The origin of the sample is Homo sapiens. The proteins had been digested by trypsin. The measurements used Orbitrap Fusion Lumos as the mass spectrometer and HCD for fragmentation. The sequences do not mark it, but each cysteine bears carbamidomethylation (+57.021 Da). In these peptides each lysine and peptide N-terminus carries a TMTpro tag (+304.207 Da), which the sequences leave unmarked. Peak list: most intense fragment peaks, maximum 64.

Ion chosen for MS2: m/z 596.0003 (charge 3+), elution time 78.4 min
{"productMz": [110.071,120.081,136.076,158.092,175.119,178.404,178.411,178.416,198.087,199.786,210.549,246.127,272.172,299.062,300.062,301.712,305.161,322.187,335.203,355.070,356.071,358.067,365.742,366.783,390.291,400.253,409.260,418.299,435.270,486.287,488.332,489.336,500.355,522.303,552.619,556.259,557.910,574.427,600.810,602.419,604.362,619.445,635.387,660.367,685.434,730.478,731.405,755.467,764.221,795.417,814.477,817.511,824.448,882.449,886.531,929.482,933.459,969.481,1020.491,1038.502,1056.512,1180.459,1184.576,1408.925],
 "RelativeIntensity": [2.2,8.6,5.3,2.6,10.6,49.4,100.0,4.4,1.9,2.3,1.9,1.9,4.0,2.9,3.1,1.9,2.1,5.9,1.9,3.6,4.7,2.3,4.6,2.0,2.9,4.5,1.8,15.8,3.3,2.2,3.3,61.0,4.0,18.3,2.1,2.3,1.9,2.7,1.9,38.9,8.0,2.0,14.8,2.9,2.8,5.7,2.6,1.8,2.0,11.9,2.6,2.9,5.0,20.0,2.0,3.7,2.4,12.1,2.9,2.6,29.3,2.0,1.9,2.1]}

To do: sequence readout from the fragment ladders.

A neutral mass of 1784.979 Da follows from the precursor at m/z 596.0003 with charge 3+.

y series | from C-terminus | start H2O + H+ (19.018):
y1 175.119: +156.101 = R
y2 322.187: +147.068 = F
y3 435.270: +113.083 = L/I
y4 522.303: +87.033 = S
y5 635.387: +113.084 = L/I
y6 795.417: +160.030 = C(+57.02)
y7 882.449: +87.032 = S
y8 969.481: +87.032 = S
y9 1056.512: +87.031 = S
y10 1184.576: +128.064 = Q
Mass difference, last y ion to MH+: 601.41 = a gap, not read here

b ladder from the N-terminus, baseline proton = 1.007:
b1 418.299: +417.292 = L/I with the terminal +304.21
b2 489.336: +71.037 = A
b3 602.419: +113.083 = L/I
b4 730.478: +128.059 = Q
b5 817.511: +87.033 = S

LALQSSSCLSLFR is the matched peptide, and its calculated mass is 1784.978 Da. The masses do not tell L from I, so that choice is not read from the ladders.

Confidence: confident
Fragment assignments: 120.081 F immonium | 158.092 y1-17 | 175.119 y1 | 305.161 y2-17 | 322.187 y2 | 418.299 b1 | 435.270 y3 | 489.336 b2 | 522.303 y4 | 574.427 a3 | 602.419 b3 | 635.387 y5 | 730.478 b4 | 795.417 y6 | 817.511 b5 | 882.449 y7 | 886.531 b6-18 | 969.481 y8 | 1038.502 y9-18 | 1056.512 y9 | 1184.576 y10